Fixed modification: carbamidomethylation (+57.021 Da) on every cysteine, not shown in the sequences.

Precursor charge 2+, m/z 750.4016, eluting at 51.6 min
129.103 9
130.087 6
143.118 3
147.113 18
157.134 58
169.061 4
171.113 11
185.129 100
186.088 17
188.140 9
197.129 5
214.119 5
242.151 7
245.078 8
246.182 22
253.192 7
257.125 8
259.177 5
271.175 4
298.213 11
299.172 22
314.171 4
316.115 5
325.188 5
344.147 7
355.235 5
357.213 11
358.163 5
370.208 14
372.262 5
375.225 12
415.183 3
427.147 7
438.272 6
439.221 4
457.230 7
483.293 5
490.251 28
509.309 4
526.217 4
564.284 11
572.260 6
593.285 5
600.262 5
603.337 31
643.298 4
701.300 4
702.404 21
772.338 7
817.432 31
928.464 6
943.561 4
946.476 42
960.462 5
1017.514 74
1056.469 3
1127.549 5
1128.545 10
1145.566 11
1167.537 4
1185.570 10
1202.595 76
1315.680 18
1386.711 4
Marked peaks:
- 147.113: y1 +K
- 246.182: y2 +V
- 375.225: y3 +E
- 490.251: y4 +D
- 603.337: y5 +L
- 702.404: y6 +V
- 817.432: y7 +D
- 946.476: y8 +E
- 1017.514: y9 +A
- 1145.566: y10 +Q
- 1202.595: y11 +G
- 1315.680: y12 +L
- 1386.711: y13 +A
- 185.129: b2 +LA
- 298.213: b3 +L
- 355.235: b4 +G
- 483.293: b5 +Q
- 129.103: y1-H2O
- 130.087: y1-NH3
- 357.213: y3-H2O
- 928.464: y8-H2O
- 1128.545: y10-NH3
- 564.284: y10-H2O++
- 1185.570: y11-NH3
- 593.285: y11-NH3++
- 157.134: a2
- 143.118: internal LG-CO
- 171.113: internal LG
- 186.088: internal GQ
- 242.151: internal ALG
- 245.078: internal ED
- 257.125: internal GQA
- 299.172: internal LGQ
- 316.115: internal AED
- 344.147: internal EDV
- 358.163: internal LDE
- 370.208: internal ALGQ
- 415.183: internal AEDV
- 457.230: internal EDVL
Top candidate: LALGQAEDVLDEVK
Match confidence: high, 99%
Molecular formula: C65H110N16O24
Precursor mass error: +0.5 ppm
Bonds covered: 13 of 13
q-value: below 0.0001
Measured neutral mass: 1498.789 Da

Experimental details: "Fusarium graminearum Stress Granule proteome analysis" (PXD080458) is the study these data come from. Sample source (organism): Fusarium graminearum. Recorded for this sample: extract: stress granule-enriched fraction. Enzyme: trypsin. Spectra were acquired on Q Exactive.